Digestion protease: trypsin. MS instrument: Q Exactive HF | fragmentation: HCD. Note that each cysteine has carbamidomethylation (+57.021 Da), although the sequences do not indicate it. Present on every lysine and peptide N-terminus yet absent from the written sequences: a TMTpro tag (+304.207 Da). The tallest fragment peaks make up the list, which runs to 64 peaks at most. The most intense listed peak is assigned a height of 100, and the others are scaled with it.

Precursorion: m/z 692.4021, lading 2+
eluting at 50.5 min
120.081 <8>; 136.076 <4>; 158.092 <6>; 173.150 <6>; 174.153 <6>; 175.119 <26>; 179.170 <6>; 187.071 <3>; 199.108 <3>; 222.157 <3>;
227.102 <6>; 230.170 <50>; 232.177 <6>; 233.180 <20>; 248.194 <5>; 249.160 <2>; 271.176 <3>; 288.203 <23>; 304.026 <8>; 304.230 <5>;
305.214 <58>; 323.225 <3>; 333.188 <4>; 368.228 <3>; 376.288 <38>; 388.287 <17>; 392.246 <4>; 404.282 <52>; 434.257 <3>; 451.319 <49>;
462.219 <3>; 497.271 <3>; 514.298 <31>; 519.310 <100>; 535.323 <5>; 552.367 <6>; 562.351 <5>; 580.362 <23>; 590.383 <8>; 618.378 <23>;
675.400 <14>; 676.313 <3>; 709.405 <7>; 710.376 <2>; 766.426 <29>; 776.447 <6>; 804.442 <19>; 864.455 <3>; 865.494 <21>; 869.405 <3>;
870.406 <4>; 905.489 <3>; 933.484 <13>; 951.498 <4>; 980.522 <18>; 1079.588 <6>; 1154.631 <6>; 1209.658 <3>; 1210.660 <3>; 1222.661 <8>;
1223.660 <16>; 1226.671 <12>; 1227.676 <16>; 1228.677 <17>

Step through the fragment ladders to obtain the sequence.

In neutral form, the 2+ precursor at m/z 692.4021 has a mass of 1382.790 Da.

y ions: C-terminus first, starting mass water plus a proton (19.018):
y1 451.319: +432.301 = K(+304.21)
y2 580.362: +129.043 = E
y3 709.405: +129.043 = E
y4 766.426: +57.021 = G
y5 865.494: +99.068 = V
y6 980.522: +115.028 = D
Delta (MH+ - last y): 403.27 = V with the terminal +304.21

b ladder, read from the N-terminal end, beginning with a proton (1.007):
b1 404.282: +403.275 = V with the terminal +304.21
b2 519.310: +115.028 = D
b3 618.378: +99.068 = V
b4 675.400: +57.022 = G
b5 804.442: +129.042 = E
b6 933.484: +129.042 = E
What remains between the final b ion and the whole peptide (MH+, less water)? 432.30 = K(+304.21)

VDVGEEK matches; calculated mass 1382.790 Da.

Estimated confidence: 99%
Ion assignments: 519.310 b2; 305.214 whole tag; 404.282 b1; 451.319 y1; 376.288 a1; 766.426 y4; 618.378 b3; 580.362 y2; 865.494 y5; 804.442 b5; 980.522 y6; 675.400 b4; 933.484 b6; 590.383 a3; 709.405 y3; 776.447 a5; 562.351 y2-H2O; 905.489 a6; 187.071 int GE